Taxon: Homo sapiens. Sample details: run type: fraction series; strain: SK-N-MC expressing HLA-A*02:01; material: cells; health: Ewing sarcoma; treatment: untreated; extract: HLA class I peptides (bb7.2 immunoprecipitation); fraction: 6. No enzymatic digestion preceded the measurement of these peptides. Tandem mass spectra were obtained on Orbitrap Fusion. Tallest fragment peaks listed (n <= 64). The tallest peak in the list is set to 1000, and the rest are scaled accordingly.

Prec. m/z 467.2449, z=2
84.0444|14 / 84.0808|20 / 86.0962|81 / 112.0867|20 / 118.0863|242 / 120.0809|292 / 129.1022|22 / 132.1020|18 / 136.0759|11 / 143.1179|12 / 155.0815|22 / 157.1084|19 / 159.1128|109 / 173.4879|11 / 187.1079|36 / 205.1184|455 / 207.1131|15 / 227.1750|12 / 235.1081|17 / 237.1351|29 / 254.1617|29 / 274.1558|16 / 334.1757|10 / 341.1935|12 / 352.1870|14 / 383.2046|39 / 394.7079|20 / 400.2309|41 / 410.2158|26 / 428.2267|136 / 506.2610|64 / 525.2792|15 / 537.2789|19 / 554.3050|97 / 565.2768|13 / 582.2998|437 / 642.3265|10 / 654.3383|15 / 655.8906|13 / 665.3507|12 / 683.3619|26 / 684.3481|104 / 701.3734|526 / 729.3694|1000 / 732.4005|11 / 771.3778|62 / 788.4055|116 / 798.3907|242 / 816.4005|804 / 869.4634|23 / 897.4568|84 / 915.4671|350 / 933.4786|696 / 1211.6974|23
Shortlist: {"RPSSPGFSV": 0.99}
Elemental formula: C41H64N12O13
Calculated mass: 932.4716 Da
Error: +3.9 ppm
Matched intensity: 82%
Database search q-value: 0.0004
Source protein: IgG receptor FcRn large subunit p51 (FCGRT, P55899)
Location: 210-218
Order not shown by the fragments: R1-P2
Ions assigned: 729.3694 (b7), 816.4005 (b8), 933.4786 (parent), 701.3734 (a7), 205.1184 (y2), 582.2998 (b6), 120.0809 (F immonium), 118.0863 (y1), 798.3907 (b8-H2O), 428.2267 (b4), 788.4055 (a8), 554.3050 (a6), 506.2610 (y5), 400.2309 (a4), 187.1079 (y2-H2O), 237.1351 (b2-NH3), 254.1617 (b2), 410.2158 (b4-H2O), 155.0815 (int. PG), 112.0867 (R-NH3 immonium), 235.1081 (int. FS), 207.1131 (int. FS-CO), 525.2792 (b5), 352.1870 (y3), 565.2768 (b6-NH3), 341.1935 (b3), 334.1757 (y3-H2O)